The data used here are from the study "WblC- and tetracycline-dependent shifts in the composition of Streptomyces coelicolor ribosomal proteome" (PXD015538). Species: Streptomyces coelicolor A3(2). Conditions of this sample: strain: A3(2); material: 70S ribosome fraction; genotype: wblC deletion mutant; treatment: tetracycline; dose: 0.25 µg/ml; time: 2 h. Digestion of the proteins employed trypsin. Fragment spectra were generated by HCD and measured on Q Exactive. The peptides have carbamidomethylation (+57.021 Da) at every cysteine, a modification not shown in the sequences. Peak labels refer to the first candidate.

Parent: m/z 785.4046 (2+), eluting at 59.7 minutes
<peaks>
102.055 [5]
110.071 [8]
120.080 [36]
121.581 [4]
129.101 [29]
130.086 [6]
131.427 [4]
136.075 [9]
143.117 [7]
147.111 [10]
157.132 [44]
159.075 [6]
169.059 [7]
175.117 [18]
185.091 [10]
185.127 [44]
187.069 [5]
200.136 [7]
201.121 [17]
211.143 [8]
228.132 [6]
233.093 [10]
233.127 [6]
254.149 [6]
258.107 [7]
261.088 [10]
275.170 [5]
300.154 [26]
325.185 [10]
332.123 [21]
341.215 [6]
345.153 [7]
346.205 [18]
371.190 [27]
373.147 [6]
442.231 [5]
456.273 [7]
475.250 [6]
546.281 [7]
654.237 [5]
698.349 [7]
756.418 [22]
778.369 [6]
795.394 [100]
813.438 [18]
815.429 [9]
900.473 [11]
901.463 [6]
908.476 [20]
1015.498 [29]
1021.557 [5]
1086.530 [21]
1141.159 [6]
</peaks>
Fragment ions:
mz,ion
147.111,y1+
275.170,y3+
346.205,y4+
475.250,y5+
546.281,y6+
756.418,y8+
813.438,y9+
900.473,y10+
1015.498,y11+
1086.530,y12+
185.127,b2+
371.190,b4+
129.101,y1-H2O+
130.086,y1-NH3+
200.136,y2-H2O+
201.121,y2-NH3+
442.231,y10-NH3++
157.132,a2+
258.107,EAG internal
300.154,LAD internal
102.055,immonium E
Likeliest peptide: ALADLADSGPLAEAGAK (prob. 99%)
Formula: C67H112N18O25; Error: -6.3 ppm; Intensity explained: 49%; Backbone bonds with an ion: 12 of 16; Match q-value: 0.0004; Source protein: Integral membrane transferase (SCO6752, Q8CJL9); Position in protein: 399-415